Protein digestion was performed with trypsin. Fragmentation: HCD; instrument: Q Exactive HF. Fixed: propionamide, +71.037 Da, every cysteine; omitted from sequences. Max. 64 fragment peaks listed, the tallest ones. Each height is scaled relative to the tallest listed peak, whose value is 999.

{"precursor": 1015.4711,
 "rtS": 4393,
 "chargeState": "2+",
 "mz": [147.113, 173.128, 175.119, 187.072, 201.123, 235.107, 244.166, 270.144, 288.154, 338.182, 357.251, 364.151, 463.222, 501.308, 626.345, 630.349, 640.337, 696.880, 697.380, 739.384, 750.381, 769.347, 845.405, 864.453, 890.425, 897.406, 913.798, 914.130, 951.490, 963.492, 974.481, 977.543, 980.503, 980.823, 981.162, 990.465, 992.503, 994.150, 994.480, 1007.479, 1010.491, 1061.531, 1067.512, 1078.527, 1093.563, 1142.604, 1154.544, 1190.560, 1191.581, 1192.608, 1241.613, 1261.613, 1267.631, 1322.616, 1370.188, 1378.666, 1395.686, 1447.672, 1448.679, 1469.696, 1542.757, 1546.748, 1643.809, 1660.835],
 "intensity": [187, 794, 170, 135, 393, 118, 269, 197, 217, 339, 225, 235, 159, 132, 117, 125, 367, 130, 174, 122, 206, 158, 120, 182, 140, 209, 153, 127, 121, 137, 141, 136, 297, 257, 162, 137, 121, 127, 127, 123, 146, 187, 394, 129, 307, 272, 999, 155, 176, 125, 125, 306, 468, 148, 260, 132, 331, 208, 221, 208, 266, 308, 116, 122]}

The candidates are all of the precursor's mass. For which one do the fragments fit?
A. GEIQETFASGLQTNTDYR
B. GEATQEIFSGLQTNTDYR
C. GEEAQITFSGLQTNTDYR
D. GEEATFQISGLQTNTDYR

D (GEEATFQISGLQTNTDYR). The matched b and y ions number 9 for A, 9 for B, 10 for C and 13 for D.

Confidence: very likely
Matched peaks:
175.119,y1
187.072,b2
338.182,y2
769.347,y6
897.406,y7
1010.491,y8
1067.512,y9
1154.544,y10
1261.613,b12
1267.631,y11
1378.666,y12-NH3
1395.686,y12
1542.757,y13
1643.809,y14